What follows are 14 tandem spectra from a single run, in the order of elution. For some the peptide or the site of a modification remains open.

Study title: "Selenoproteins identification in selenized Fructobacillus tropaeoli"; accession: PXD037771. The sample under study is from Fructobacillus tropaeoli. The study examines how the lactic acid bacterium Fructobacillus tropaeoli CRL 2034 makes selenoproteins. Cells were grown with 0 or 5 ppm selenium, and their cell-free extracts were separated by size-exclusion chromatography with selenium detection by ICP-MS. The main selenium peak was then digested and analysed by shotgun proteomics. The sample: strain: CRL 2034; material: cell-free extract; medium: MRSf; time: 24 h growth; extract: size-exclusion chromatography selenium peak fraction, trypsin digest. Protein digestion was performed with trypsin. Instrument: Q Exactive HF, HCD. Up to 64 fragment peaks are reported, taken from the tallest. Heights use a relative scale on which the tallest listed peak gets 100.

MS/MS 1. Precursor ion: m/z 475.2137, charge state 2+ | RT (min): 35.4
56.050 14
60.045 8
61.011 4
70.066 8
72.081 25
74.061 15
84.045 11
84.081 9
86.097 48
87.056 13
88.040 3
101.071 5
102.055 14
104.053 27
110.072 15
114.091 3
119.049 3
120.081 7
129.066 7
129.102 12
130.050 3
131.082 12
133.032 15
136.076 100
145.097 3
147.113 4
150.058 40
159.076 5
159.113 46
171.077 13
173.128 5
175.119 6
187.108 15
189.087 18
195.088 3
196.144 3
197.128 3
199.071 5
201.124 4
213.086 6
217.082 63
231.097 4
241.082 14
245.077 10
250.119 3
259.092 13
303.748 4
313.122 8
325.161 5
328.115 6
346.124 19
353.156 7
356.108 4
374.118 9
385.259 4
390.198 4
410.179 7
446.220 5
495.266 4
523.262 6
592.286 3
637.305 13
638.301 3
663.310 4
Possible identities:
  SAGHGLNYM (prob. 80%)
Peak labels:
- 150.058: y1
- 313.122: y2
- 159.076: b2
- 353.156: b4
- 410.179: b5
- 523.262: b6
- 637.305: b7
- 60.045: a1
- 131.082: a2
- 325.161: a4
- 495.266: a6
- 86.097: immonium L/I
- 87.056: immonium N
- 104.053: immonium M
- 110.072: immonium H
- 136.076: immonium Y

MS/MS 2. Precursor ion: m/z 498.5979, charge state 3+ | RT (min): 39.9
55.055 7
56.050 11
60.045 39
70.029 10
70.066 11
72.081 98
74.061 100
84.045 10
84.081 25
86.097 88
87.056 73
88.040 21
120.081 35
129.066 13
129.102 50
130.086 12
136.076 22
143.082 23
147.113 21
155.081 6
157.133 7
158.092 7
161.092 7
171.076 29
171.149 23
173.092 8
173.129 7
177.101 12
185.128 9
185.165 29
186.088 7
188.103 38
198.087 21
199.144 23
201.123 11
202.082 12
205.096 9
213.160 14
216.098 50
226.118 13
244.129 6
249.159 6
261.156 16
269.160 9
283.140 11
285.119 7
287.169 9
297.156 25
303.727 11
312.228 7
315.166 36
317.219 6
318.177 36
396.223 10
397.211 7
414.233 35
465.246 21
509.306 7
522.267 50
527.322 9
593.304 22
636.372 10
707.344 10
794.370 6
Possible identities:
  NTVVIATSNAGFGNK selected as M+1 (prob. 99%)
Peak labels:
- 147.113: y1
- 74.061: y1++
- 261.156: y2
- 318.177: y3
- 465.246: y4
- 522.267: y5
- 593.304: y6
- 297.156: y6++
- 707.344: y7
- 216.098: b2
- 315.166: b3
- 414.233: b4
- 527.322: b5
- 129.102: y1-H2O
- 130.086: y1-NH3
- 244.129: y2-NH3
- 198.087: b2-H2O
- 396.223: b4-H2O
- 397.211: b4-NH3
- 509.306: b5-H2O
- 87.056: a1
- 188.103: a2
- 287.169: a3
- 129.066: internal-AG
- 155.081: internal-AT-H2O
- 157.133: internal-IA-CO
- 158.092: internal-NA-CO
- 171.149: internal-VV-CO
- 173.092: internal-AT
- 173.129: internal-TV-CO
- 177.101: internal-GF-CO
- 185.128: internal-IA
- 185.165: internal-VI-CO
- 186.088: internal-NA
- 199.144: internal-VV
- 201.123: internal-TV
- 202.082: internal-SN
- 205.096: internal-GF
- 213.160: internal-VI
- 312.228: internal-VVI
- 60.045: immonium S
- 72.081: immonium V
- 84.081: immonium K-NH3
- 86.097: immonium L/I
- 120.081: immonium F

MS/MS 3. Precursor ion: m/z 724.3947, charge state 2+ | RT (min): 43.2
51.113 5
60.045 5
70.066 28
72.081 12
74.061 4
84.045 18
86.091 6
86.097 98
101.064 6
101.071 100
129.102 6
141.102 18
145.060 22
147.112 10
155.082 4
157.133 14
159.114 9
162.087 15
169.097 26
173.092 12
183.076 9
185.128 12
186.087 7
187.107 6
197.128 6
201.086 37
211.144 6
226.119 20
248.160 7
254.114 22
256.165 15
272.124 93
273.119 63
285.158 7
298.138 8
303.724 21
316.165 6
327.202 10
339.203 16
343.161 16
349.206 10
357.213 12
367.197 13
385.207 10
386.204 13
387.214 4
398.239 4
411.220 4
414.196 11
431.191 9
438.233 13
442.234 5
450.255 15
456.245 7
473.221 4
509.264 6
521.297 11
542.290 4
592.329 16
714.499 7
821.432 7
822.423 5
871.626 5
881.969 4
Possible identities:
  EAAIAAVTQAATTTK selected as M+1 (prob. 99%)
Peak labels:
- 147.112: y1
- 248.160: y2
- 349.206: y3
- 450.255: y4
- 592.329: y6
- 821.432: y8
- 411.220: y8++
- 201.086: b2
- 272.124: b3
- 385.207: b4
- 456.245: b5
- 129.102: y1-H2O
- 183.076: b2-H2O
- 254.114: b3-H2O
- 367.197: b4-H2O
- 438.233: b5-H2O
- 173.092: a2
- 357.213: a4
- 157.133: internal-AI-CO
- 185.128: internal-AI
- 256.165: internal-AAI
- 327.202: internal-AAIA
- 72.081: immonium V
- 74.061: immonium T
- 84.045: immonium E-H2O
- 86.097: immonium L/I
- 101.071: immonium Q

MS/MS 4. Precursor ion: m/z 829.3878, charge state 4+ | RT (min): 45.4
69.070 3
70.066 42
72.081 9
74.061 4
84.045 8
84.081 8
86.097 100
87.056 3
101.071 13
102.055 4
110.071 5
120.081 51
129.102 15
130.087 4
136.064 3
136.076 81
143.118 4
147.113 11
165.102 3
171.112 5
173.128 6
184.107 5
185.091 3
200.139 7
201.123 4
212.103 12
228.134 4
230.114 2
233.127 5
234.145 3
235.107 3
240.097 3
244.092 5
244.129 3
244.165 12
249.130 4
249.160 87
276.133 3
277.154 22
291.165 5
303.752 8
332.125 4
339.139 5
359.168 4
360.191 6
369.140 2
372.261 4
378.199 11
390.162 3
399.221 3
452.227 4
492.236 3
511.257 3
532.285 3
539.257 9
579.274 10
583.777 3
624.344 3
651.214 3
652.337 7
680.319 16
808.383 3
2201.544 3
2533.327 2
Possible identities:
  YITVSNHIPYEIDKDDQDPNFQTSNSGSK selected as M+2 (prob. 70%)
  YITVSN(deam)HIPYEIDKDDQDPNFQTSNSGSK selected as M+1 (prob. 15%)
Either deamidation, or the instrument picked a heavier isotope.
Peak labels under the best match:
- 147.113: y1
- 74.061: y1++
- 234.145: y2
- 291.165: y3
- 492.236: y5
- 579.274: y6
- 680.319: y7
- 808.383: y8
- 583.777: y11++
- 277.154: b2
- 378.199: b3
- 129.102: y1-H2O
- 130.087: y1-NH3
- 360.191: b3-H2O
- 249.160: a2
- 173.128: internal-TV-CO
- 184.107: internal-PN-CO
- 201.123: internal-TV
- 212.103: internal-PN
- 230.114: internal-QT
- 244.092: internal-DQ
- 244.129: internal-DK
- 276.133: internal-FQ
- 339.139: internal-SNH
- 359.168: internal-PNF
- 390.162: internal-TSNS
- 452.227: internal-SNHI
- 70.066: immonium P
- 72.081: immonium V
- 84.045: immonium E-H2O
- 84.081: immonium K-NH3
- 86.097: immonium L/I
- 87.056: immonium N
- 101.071: immonium Q
- 102.055: immonium E
- 110.071: immonium H
- 120.081: immonium F
- 136.076: immonium Y

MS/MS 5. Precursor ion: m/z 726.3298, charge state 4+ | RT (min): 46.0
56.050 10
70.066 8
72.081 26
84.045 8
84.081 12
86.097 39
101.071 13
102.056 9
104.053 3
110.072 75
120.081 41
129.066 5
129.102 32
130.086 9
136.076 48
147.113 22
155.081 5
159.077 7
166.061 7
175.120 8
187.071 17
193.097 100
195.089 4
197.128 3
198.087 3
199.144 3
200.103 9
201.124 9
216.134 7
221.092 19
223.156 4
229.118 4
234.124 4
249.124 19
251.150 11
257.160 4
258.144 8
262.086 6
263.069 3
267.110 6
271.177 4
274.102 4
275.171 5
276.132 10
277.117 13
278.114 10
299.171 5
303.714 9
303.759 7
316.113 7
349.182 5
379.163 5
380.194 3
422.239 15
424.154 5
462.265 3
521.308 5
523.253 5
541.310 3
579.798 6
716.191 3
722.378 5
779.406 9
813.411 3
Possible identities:
  GYGEEFQ(deam)HSTGHGAGLDIHEGPYLSSR (prob. 65%)
  GYGEEFQHSTGHGAGLDIHEGPYLSSR selected as M+1 (prob. 10%)
Either deamidation, or the instrument picked a heavier isotope.
Peak labels under the best match:
- 175.120: y1
- 349.182: y3
- 462.265: y4
- 722.378: y6
- 779.406: y7
- 523.253: y9++
- 579.798: y10++
- 221.092: b2
- 278.114: b3
- 193.097: a2
- 101.071: internal-GA-CO
- 129.066: internal-GA
- 155.081: internal-GP
- 159.077: internal-TG
- 187.071: internal-GE
- 195.089: internal-GH
- 201.124: internal-LS
- 223.156: internal-IH-CO
- 229.118: internal-LD
- 249.124: internal-EF-CO
- 251.150: internal-IH
- 267.110: internal-Q(deam)H
- 277.117: internal-EF
- 299.171: internal-GAGL
- 316.113: internal-GEE
- 380.194: internal-IHE
- 70.066: immonium P
- 84.045: immonium E-H2O
- 86.097: immonium L/I
- 102.056: immonium E
- 110.072: immonium H
- 120.081: immonium F
- 136.076: immonium Y

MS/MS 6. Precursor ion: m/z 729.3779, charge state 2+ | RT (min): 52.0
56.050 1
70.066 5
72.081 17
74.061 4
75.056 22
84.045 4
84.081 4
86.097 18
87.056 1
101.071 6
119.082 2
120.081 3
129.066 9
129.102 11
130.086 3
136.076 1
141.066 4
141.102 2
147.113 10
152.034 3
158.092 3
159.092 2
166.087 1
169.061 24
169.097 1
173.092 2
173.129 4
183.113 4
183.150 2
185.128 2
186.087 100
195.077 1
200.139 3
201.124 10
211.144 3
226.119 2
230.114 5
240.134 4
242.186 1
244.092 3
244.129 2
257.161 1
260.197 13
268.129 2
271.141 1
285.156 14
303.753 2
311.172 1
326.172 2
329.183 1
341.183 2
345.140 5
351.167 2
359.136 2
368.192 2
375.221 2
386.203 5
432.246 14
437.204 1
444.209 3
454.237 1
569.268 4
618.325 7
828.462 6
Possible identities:
  GQVTQDPLWGDLK selected as M+1 (prob. 50%)
  GQVTQDPIWGDLK selected as M+1 (prob. 50%)
These differ only by I and L, which have the same mass.
Peak labels under the best match:
- 147.113: y1
- 260.197: y2
- 375.221: y3
- 432.246: y4
- 618.325: y5
- 828.462: y7
- 186.087: b2
- 285.156: b3
- 386.203: b4
- 129.102: y1-H2O
- 130.086: y1-NH3
- 242.186: y2-H2O
- 169.061: b2-NH3
- 268.129: b3-NH3
- 368.192: b4-H2O
- 158.092: a2
- 257.161: a3
- 173.129: internal-VT-CO
- 183.113: internal-VT-H2O
- 183.150: internal-PL-CO
- 201.124: internal-VT
- 211.144: internal-PL
- 230.114: internal-TQ
- 244.092: internal-QD
- 311.172: internal-QVT-H2O
- 326.172: internal-DPL
- 329.183: internal-QVT
- 345.140: internal-TQD
- 359.136: internal-WGD
- 444.209: internal-VTQD
- 569.268: internal-PLWGD
- 70.066: immonium P
- 72.081: immonium V
- 74.061: immonium T
- 84.045: immonium Q-NH3
- 84.081: immonium K-NH3
- 86.097: immonium L/I
- 101.071: immonium Q
- 159.092: immonium W

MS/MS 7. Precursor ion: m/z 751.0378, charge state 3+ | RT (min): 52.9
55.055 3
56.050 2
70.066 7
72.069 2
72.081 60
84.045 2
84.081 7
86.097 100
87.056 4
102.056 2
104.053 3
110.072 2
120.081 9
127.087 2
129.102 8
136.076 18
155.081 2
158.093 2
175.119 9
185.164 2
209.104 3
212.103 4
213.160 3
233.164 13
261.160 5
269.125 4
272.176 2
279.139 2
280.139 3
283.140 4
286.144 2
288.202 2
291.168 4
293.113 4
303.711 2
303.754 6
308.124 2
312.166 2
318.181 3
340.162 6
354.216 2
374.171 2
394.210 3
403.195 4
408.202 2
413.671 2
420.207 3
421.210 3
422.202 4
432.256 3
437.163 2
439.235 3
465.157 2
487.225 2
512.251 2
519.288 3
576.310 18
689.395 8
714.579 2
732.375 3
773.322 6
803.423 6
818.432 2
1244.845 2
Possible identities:
  AHAQSYDLVLN(deam)GYELGSGSIR (prob. 90%)
Peak labels:
- 175.119: y1
- 288.202: y2
- 432.256: y4
- 519.288: y5
- 576.310: y6
- 689.395: y7
- 818.432: y8
- 209.104: b2
- 280.139: b3
- 408.202: b4
- 773.322: b7
- 158.093: y1-NH3
- 185.164: internal-LV-CO
- 213.160: internal-LV
- 293.113: internal-YE
- 72.081: immonium V
- 84.045: immonium E-H2O
- 86.097: immonium L/I
- 102.056: immonium E
- 110.072: immonium H
- 136.076: immonium Y

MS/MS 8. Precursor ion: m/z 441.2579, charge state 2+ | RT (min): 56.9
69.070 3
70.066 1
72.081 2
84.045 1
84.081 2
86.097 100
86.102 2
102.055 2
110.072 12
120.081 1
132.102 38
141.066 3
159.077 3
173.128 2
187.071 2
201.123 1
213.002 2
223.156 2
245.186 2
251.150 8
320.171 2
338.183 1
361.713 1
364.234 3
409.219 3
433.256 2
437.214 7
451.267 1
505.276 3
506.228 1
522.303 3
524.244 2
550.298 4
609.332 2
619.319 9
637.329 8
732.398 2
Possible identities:
  GELHLSIL (prob. 98%)
Peak labels:
- 132.102: y1
- 245.186: y2
- 187.071: b2
- 437.214: b4
- 550.298: b5
- 637.329: b6
- 619.319: b6-H2O
- 732.398: b7-H2O
- 159.077: a2
- 409.219: a4
- 522.303: a5
- 609.332: a6
- 173.128: internal-LS-CO
- 201.123: internal-LS
- 223.156: internal-LH-CO
- 251.150: internal-LH
- 320.171: internal-HLS-H2O
- 338.183: internal-HLS
- 364.234: internal-LHL
- 451.267: internal-LHLS
- 84.045: immonium E-H2O
- 86.097: immonium L/I
- 102.055: immonium E
- 110.072: immonium H

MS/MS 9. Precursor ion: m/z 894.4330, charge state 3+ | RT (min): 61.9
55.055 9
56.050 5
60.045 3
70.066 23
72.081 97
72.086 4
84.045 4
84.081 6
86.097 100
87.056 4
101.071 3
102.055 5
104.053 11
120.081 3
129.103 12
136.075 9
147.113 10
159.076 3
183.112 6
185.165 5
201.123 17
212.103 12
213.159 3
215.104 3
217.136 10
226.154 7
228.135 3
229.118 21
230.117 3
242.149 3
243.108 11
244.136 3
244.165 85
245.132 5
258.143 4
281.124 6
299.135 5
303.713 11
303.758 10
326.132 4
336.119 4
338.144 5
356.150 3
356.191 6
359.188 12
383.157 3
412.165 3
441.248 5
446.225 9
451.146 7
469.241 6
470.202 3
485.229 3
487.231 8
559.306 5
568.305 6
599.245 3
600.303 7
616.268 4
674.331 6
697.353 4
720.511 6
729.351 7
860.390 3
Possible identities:
  MLNQLEM(ox)PNSGLVEVDGYDISDPK selected as M+1 (prob. 85%)
Peak labels:
- 147.113: y1
- 244.165: y2
- 359.188: y3
- 446.225: y4
- 559.306: y5
- 674.331: y6
- 245.132: b2
- 487.231: b4
- 729.351: b6
- 129.103: y1-H2O
- 226.154: y2-H2O
- 215.104: y4-NH3++
- 470.202: b4-NH3
- 217.136: a2
- 183.112: internal-IS-H2O
- 185.165: internal-LV-CO
- 201.123: internal-IS
- 212.103: internal-PN
- 213.159: internal-LV
- 228.135: internal-LN
- 229.118: internal-VE
- 242.149: internal-QL
- 243.108: internal-NQ
- 258.143: internal-SGL
- 281.124: internal-PNS-H2O
- 299.135: internal-PNS
- 336.119: internal-DGY
- 356.191: internal-LNQ
- 451.146: internal-DGYD
- 469.241: internal-PNSGL
- 568.305: internal-PNSGLV
- 60.045: immonium S
- 70.066: immonium P
- 72.081: immonium V
- 84.045: immonium E-H2O
- 84.081: immonium K-NH3
- 86.097: immonium L/I
- 87.056: immonium N
- 101.071: immonium Q
- 102.055: immonium E
- 104.053: immonium M
- 136.075: immonium Y

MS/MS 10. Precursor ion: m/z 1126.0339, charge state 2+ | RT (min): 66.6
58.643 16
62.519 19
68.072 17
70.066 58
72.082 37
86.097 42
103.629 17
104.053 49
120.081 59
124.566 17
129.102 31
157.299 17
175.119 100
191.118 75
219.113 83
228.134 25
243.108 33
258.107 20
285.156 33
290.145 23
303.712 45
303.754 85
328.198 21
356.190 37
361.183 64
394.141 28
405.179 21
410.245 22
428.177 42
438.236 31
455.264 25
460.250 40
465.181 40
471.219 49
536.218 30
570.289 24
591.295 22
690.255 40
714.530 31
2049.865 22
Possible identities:
  AFMDAGNLVPDEITNAMVADR selected as M+1 (prob. 90%)
Peak labels:
- 175.119: y1
- 290.145: y2
- 361.183: y3
- 460.250: y4
- 591.295: y5
- 219.113: b2
- 465.181: b4
- 536.218: b5
- 690.255: b7-NH3
- 191.118: a2
- 228.134: internal-NL
- 243.108: internal-AGN
- 285.156: internal-GNL
- 356.190: internal-AGNL
- 394.141: internal-FMD
- 70.066: immonium P
- 72.082: immonium V
- 86.097: immonium L/I
- 104.053: immonium M
- 120.081: immonium F

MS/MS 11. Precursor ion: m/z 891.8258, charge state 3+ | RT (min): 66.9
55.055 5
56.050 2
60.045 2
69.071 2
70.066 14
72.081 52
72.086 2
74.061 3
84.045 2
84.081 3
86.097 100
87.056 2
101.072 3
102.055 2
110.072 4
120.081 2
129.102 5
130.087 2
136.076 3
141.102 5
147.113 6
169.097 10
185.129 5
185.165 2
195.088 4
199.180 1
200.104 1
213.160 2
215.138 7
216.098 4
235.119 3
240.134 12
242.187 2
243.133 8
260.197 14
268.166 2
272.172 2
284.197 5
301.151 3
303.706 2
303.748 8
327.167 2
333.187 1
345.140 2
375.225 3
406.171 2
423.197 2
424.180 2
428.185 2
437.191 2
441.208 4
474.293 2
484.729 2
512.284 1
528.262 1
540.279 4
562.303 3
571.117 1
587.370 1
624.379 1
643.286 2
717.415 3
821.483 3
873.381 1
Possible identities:
  HGLGYDETLLVPAASNVLPHLVDLK selected as M+2 (prob. 85%)
Peak labels:
- 147.113: y1
- 74.061: y1++
- 260.197: y2
- 375.225: y3
- 474.293: y4
- 587.370: y5
- 821.483: y7
- 195.088: b2
- 528.262: b5
- 643.286: b6
- 873.381: b8
- 437.191: b8++
- 129.102: y1-H2O
- 130.087: y1-NH3
- 242.187: y2-H2O
- 428.185: b8-H2O++
- 484.729: b9-H2O++
- 141.102: internal-PA-CO
- 169.097: internal-PA
- 185.165: internal-LV-CO
- 213.160: internal-LV
- 215.138: internal-TL
- 235.119: internal-PH
- 240.134: internal-PAA
- 268.166: internal-VPA
- 301.151: internal-SNV
- 327.167: internal-PAAS
- 441.208: internal-PAASN
- 540.279: internal-PAASNV
- 562.303: internal-PHLVD
- 60.045: immonium S
- 70.066: immonium P
- 72.081: immonium V
- 84.045: immonium E-H2O
- 84.081: immonium K-NH3
- 86.097: immonium L/I
- 87.056: immonium N
- 102.055: immonium E
- 110.072: immonium H
- 136.076: immonium Y

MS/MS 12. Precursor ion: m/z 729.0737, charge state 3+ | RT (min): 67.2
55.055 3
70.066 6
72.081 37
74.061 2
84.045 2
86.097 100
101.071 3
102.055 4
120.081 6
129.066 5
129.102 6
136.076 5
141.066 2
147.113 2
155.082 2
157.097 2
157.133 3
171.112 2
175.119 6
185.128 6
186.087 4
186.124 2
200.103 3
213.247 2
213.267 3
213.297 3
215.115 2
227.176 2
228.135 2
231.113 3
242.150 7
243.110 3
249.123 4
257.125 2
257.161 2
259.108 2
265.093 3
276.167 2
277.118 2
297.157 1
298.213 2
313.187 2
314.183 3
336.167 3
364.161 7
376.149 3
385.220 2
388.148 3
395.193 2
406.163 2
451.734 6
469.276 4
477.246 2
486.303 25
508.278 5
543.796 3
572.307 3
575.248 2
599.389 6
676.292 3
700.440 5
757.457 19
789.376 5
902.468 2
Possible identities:
  TPYDAQLLLAGAGGVGTLPLTR selected as M+1 (prob. 90%)
Peak labels:
- 175.119: y1
- 276.167: y2
- 486.303: y4
- 599.389: y5
- 700.440: y6
- 757.457: y7
- 676.292: b6
- 789.376: b7
- 902.468: b8
- 186.124: y3-H2O++
- 469.276: y4-NH3
- 74.061: a1
- 171.112: a2
- 129.066: internal-AG
- 129.102: internal-GV-CO
- 157.097: internal-GV
- 157.133: internal-LA-CO
- 185.128: internal-LA
- 186.087: internal-GAG
- 200.103: internal-AQ
- 227.176: internal-LL
- 242.150: internal-QL
- 243.110: internal-GAGG
- 257.125: internal-AGAG
- 298.213: internal-LLA
- 313.187: internal-AQL
- 376.149: internal-PYD
- 575.248: internal-PYDAQ
- 70.066: immonium P
- 72.081: immonium V
- 84.045: immonium Q-NH3
- 86.097: immonium L/I
- 101.071: immonium Q
- 136.076: immonium Y

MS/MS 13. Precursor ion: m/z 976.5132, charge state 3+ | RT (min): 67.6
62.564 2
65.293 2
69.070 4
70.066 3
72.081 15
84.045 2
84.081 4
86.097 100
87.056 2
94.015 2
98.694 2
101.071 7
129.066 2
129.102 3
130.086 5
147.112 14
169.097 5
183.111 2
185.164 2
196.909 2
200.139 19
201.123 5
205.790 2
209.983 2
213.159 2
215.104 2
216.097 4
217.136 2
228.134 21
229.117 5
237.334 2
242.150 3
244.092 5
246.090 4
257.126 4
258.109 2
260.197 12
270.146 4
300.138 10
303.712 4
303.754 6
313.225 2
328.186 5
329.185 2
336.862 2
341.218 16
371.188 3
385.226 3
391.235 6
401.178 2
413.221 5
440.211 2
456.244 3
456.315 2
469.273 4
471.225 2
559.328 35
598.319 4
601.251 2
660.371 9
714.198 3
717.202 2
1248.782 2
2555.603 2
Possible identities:
  NLLQESQGAQIVDLSSINENLTPAMIK selected as M+1 (prob. 90%)
Peak labels:
- 147.112: y1
- 260.197: y2
- 391.235: y3
- 559.328: y5
- 660.371: y6
- 228.134: b2
- 341.218: b3
- 469.273: b4
- 598.319: b5
- 129.102: y1-H2O
- 130.086: y1-NH3
- 87.056: a1
- 200.139: a2
- 313.225: a3
- 129.066: internal-GA
- 169.097: internal-PA
- 183.111: internal-LS-H2O
- 185.164: internal-IV-CO
- 201.123: internal-LS
- 213.159: internal-IV
- 215.104: internal-VD
- 216.097: internal-SQ
- 229.117: internal-DL
- 242.150: internal-LQ
- 244.092: internal-NE
- 257.126: internal-QGA
- 258.109: internal-QE
- 270.146: internal-TPA
- 300.138: internal-PAM
- 328.186: internal-IVD
- 413.221: internal-PAMI
- 456.244: internal-QIVD
- 70.066: immonium P
- 72.081: immonium V
- 84.045: immonium E-H2O
- 84.081: immonium K-NH3
- 86.097: immonium L/I
- 101.071: immonium Q

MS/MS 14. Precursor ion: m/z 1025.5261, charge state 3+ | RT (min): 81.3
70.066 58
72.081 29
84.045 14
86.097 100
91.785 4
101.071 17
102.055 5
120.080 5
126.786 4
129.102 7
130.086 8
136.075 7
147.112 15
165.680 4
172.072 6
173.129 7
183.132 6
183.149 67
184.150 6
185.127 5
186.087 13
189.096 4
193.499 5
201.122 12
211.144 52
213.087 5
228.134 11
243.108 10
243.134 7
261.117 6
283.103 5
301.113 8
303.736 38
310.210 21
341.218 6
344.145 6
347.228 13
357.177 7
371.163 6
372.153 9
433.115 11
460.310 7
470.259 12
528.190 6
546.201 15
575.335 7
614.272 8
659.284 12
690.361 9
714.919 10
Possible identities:
  ISDDDILNLEIANGQPIVYDLADDLSIK selected as M+2 (prob. 60%)
  ISDDDILNLEIAN(deam)GQPIVYDLADDLSIK selected as M+1 (prob. 25%)
Either deamidation, or the instrument picked a heavier isotope.
Peak labels under the best match:
- 147.112: y1
- 347.228: y3
- 460.310: y4
- 575.335: y5
- 690.361: y6
- 201.122: b2
- 546.201: b5
- 659.284: b6
- 129.102: y1-H2O
- 130.086: y1-NH3
- 528.190: b5-H2O
- 173.129: a2
- 172.072: internal-NG
- 183.149: internal-PI-CO
- 185.127: internal-IA
- 186.087: internal-AN
- 211.144: internal-PI
- 228.134: internal-LN
- 243.108: internal-ANG
- 243.134: internal-LE
- 310.210: internal-PIV
- 341.218: internal-ILN
- 344.145: internal-DDI
- 357.177: internal-NLE
- 371.163: internal-ANGQ
- 433.115: internal-SDDD
- 470.259: internal-LNLE
- 70.066: immonium P
- 72.081: immonium V
- 84.045: immonium E-H2O
- 86.097: immonium L/I
- 101.071: immonium Q
- 102.055: immonium E
- 136.075: immonium Y
- 184.150: internal-PI-CO isotope